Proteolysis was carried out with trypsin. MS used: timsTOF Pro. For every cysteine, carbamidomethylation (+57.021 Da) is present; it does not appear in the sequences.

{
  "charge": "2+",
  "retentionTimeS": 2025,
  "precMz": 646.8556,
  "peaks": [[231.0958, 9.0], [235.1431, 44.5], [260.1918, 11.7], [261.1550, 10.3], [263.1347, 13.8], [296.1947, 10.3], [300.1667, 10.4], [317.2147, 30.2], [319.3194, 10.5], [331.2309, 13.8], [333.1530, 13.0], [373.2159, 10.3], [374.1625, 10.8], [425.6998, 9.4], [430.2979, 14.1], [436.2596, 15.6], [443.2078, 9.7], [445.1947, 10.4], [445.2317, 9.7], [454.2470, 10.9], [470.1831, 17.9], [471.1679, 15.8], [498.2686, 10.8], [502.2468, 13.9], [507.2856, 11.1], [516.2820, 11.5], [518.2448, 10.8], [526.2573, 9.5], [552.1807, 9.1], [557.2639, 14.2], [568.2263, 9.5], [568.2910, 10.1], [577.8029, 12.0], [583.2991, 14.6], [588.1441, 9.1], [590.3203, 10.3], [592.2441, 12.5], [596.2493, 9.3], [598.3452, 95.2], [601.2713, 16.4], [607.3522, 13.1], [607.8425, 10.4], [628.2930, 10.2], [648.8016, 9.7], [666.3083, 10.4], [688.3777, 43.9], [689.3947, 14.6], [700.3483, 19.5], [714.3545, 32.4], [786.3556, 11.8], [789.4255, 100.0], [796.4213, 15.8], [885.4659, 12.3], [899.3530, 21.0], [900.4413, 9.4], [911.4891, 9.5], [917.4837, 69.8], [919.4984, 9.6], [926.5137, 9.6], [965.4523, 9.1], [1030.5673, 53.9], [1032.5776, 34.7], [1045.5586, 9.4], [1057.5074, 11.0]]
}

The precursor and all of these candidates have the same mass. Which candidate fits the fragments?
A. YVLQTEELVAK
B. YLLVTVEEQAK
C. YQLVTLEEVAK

A
Totals of matched b and y ions: 7 for A, 0 for B and 3 for C.

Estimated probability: 0.99
Assigned peaks:
* 235.1431 = a(2)+
* 263.1347 = b(2)+
* 317.2147 = y(3)+
* 430.2979 = y(4)+
* 688.3777 = y(6)+
* 789.4255 = y(7)+
* 917.4837 = y(8)+
* 1030.5673 = y(9)+